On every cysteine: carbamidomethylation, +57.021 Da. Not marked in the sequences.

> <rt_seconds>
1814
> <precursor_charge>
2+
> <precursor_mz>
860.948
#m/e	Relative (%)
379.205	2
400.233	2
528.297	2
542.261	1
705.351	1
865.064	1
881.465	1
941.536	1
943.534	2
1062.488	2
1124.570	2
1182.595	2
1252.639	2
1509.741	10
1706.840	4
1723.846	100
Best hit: LVWAGAGGQYSIVASNK (confidence 0.60)
Measured neutral mass: 1719.881 Da
Ion assignments:
ion	m/z
y8	881.47

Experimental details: The biological material was derived from Periconia digitata. Sample details: strain: Y3 (CNCM I-4278); material: mycelium. The sample was digested using trypsin. Note that the instrument was timsTOF Pro.